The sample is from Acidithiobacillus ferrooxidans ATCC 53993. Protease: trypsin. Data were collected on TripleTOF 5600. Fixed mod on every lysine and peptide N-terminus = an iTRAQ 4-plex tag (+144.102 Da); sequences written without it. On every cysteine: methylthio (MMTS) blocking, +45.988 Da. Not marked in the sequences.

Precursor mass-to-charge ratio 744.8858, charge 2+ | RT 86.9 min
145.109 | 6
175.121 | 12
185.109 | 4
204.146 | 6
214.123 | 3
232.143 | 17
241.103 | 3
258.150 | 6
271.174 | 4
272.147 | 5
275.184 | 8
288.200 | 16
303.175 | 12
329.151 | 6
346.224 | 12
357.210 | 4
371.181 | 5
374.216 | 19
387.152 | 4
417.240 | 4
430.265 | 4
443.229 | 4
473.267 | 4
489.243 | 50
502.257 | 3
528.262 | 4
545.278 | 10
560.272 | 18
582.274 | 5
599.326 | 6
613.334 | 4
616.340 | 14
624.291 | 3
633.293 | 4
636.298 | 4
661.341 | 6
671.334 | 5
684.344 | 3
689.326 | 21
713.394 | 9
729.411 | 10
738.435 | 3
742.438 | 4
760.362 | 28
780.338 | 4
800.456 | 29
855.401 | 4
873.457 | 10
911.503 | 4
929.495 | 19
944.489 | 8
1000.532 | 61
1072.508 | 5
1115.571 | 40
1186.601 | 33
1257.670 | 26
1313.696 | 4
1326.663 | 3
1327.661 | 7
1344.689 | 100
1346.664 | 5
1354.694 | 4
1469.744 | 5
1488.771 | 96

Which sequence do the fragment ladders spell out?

From precursor m/z 744.8858 and charge 2+, the neutral mass comes to 1487.757 Da.

From the C-terminus, the y series, with water plus one proton (19.018) as its origin:
y1 175.121: +156.103 = R
y2 288.200: +113.079 = L/I
y3 417.240: +129.040 = E
y5 616.340: +199.100 = a mass that would fit A + Q
y6 729.411: +113.071 = L/I
y7 800.456: +71.045 = A
y8 929.495: +129.039 = E
y9 1000.532: +71.037 = A
y10 1115.571: +115.039 = D
y11 1186.601: +71.030 = A
Intact peptide (MH+) less the final y ion: 302.16 = a mass that would fit A + S, or G + T, after taking off the terminal +144.10

Series: b; read from: N-terminus; start: a proton (1.007):
b1 232.143: +231.136 = S with the terminal +144.10
b2 303.175: +71.032 = A
b3 374.216: +71.041 = A
b4 489.243: +115.027 = D
b5 560.272: +71.029 = A
b6 689.326: +129.054 = E
b7 760.362: +71.036 = A
b8 873.457: +113.095 = L/I
b9 944.489: +71.032 = A

From b 944.489, y 417.240 and the neutral mass: 128.04 = Q

The peptide comes out as SAADAEALAQELR, calculated mass 1487.770 Da. The ladders do not distinguish L from I.

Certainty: confident, 99%
Fragment matches: 1488.771 is precursor+, 1000.532 is y9+, 489.243 is b4+, 1115.571 is y10+, 1186.601 is y11+, 800.456 is y7+, 760.362 is b7+, 689.326 is b6+, 929.495 is y8+, 374.216 is b3+, 560.272 is b5+, 232.143 is b1+, 288.200 is y2+, 616.340 is y5+, 175.121 is y1+, 303.175 is b2+, 346.224 is a3+, 873.457 is b8+, 729.411 is y6+, 275.184 is a2+, 944.489 is b9+, 204.146 is a1+, 145.109 is intact tag, 599.326 is y5-NH3+, 911.503 is y8-H2O+, 387.152 is int. ADAE, 271.174 is y2-NH3+, 417.240 is y3+